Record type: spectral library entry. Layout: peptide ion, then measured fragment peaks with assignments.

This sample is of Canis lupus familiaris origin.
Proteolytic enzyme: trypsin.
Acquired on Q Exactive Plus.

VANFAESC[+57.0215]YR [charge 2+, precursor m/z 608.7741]
84.04 12 imm E-18
84.08 17
86.10 38
87.06 46 imm N
88.04 10
98.10 5
101.07 8
102.06 8 imm E
110.07 33
112.09 8 imm R-17
120.08 43 imm F
127.09 5
129.07 5
129.10 28
130.07 5
133.04 10 imm C(cam)
136.08 22 imm Y
143.12 62 a2
147.11 23
155.08 6
159.09 5
159.11 9
171.11 58 b2
175.12 49 y1
186.09 22 int(AN)
187.14 6
191.12 6 int(FA-28)
201.09 6 int(AE)
201.12 5
204.13 9
215.14 16
219.11 7 int(FA)
234.12 48 int(NF-28)
240.13 14
244.09 5
248.07 7 int(SC[+57.0215])
262.12 16 int(NF)
285.16 35 b3
288.14 8
294.18 8
311.17 5
315.17 5
321.16 15 y2-17
333.15 18 int(ANF)
338.18 10 y2
359.10 5
359.17 9
378.17 11
404.24 5
408.22 6
471.69 5
495.26 5
498.21 10 y3
538.29 8
565.31 7
585.24 53 y4
714.29 61 y5
785.32 100 y6
932.39 39 y7
942.37 7
1046.44 35 y8
1100.45 8 y9-17
1117.47 17 y9
1128.43 7
Reliability: very strong, 99%

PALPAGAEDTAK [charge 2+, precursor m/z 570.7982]
84.08 8 imm K-17
86.10 21 imm L/I
87.06 10
88.04 6 imm D
101.07 3
102.06 3 imm E
110.07 7
120.08 22
127.09 3
129.10 16 y1-18
133.04 3
134.03 6
136.08 4
141.10 30 a2
145.06 3
147.11 11 y1
155.08 7
169.10 100 b2
173.06 4
175.12 15
179.05 14
213.03 3
226.12 6 int(PAG)
235.11 6
250.12 3
254.16 3
261.16 8
263.10 9
282.18 12 b3
289.16 3
297.16 4 int(PAGA)
319.20 5 y3
322.05 4
329.19 14
348.19 11
357.14 3
377.00 3
388.23 5
419.21 4
426.20 4 int(PAGAE)
428.22 9
430.21 12 y9^2
434.22 5 y4
499.19 3
499.30 13
501.31 5
541.22 8 int(PAGAED)
563.27 3 y5
588.35 10
600.35 3
614.33 4
624.26 3
691.33 9 y7
701.36 6
717.39 6
744.40 5
758.38 12
762.36 8 y8
808.40 3
815.44 6
818.44 12
855.43 11
859.41 31 y9
972.50 3 y10
Reliability: very strong, 99%

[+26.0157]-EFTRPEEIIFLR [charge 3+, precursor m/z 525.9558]
112.09 11 imm R-17
115.09 10
120.08 86 imm F
128.07 20 a1
129.10 10
130.07 7
130.09 8
136.08 18
139.09 17
143.12 8
144.08 9
146.09 6
146.10 79
169.10 9
171.11 9
173.13 7
175.12 75 y1
183.11 12
197.13 9
199.11 12 int(PE-28)
210.15 24
211.14 13
211.18 17
215.14 7
227.10 8 int(PE)
228.16 10
229.13 10
232.14 6
233.16 21 int(IF-28)
235.11 8
237.13 6
241.13 25
241.15 7
245.10 7
258.16 12 int(TR)
261.16 13 int(IF)
275.14 73 a2
280.65 6 b4^2
288.20 20 y2
303.13 13 b2
337.21 27
355.22 12
356.14 8 int(PEE)
393.70 8 b6^2
428.25 10
435.27 59 y3
507.27 7
508.30 11
542.27 10 b4-18
548.36 57 y4
586.84 13 y9^2
613.30 15
661.44 18 y5
786.38 15 b6
790.48 13 y6
812.42 16
839.47 8
887.42 13 a7
915.42 36 b7
919.52 9 y7
1016.57 31 y8
1028.50 7 b8
1273.73 100 y10
1420.79 8 y11
Reliability: strong, 85%

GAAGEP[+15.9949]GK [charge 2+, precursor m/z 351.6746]
60.05 3
60.06 6
67.01 4
67.01 9
70.07 22 imm P
71.05 63
72.08 9
74.06 15
84.08 100 imm K-17
86.06 5
86.10 12
87.04 2
87.06 5
88.04 6
101.07 36 a2
101.11 7 imm K
102.06 9 imm E
110.07 25
112.09 12
113.07 3
115.09 8
129.07 29 b2
129.10 76 y1-18
133.97 23
141.10 4
147.11 28 y1
155.08 6
159.08 2
166.06 3
167.09 3
171.08 5
175.12 19
189.09 3
197.13 2
199.11 3
204.13 19 y2
205.06 5
216.10 3
223.15 3
225.23 3
226.12 7
237.13 6
240.13 4
242.11 3
251.15 6
260.15 3
277.64 4
287.17 35
317.18 31 y3
334.13 2
343.68 3
359.20 19
372.22 3
373.23 4
421.35 3
428.21 3 y4-18
474.27 4
487.30 5
503.25 3 y5
574.28 4
575.30 5
602.94 3
632.35 8
700.50 2
Reliability: strong, 90%